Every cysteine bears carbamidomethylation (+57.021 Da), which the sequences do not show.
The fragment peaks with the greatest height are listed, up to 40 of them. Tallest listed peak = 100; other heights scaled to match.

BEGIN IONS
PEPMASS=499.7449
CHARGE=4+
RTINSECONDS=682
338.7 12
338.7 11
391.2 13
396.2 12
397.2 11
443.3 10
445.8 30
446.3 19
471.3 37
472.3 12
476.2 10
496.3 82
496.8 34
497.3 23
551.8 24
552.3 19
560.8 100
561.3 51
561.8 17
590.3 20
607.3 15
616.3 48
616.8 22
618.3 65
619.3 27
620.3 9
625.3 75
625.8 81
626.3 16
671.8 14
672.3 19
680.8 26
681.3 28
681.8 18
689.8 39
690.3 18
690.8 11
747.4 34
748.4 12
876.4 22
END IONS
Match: KVGEGFEEETVDGRKCR
ID confidence: 99%
PTMs: only the fixed ones
Calculated monoisotopic mass: 1994.9480 Da
Explained intensity: 49%
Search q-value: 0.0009
From protein: Cellular retinoic acid-binding protein 1 (CRABP1, P29762)
Location: 67-83
Neutral mass: 1994.950 Da
Cleavage: one end was not made by the enzyme
Annotated peaks:
338.7 y(5)++
396.2 b(4)-H2O or y(6)++
443.3 a(5)
445.8 y(7)++
471.3 b(5)
472.3 b(5) M+1
496.3 y(8)++
560.8 y(9)++
590.3 a(6) or y(15)+++
618.3 b(6)
619.3 y(4)
620.3 y(4) M+1
625.3 y(10)++
747.4 b(7)
748.4 b(7) M+1
876.4 b(8)

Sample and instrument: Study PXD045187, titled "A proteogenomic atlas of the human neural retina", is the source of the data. Sample organism: Homo sapiens. Proteogenomic atlas of the healthy human neural retina, combining long-read RNA sequencing, whole-genome sequencing and shotgun proteomics to find novel transcript and protein isoforms. Neural retina from three donors without visual impairment was digested with several proteases to maximise coverage and searched against a custom database of predicted novel open reading frames. Experimental condition: material: neural retina; clinical group: healthy (no visual impairment). Proteolysis: chymotrypsin. Mass spectrometer: timsTOF Pro 2. Fragment tolerance: 0.5 m/z.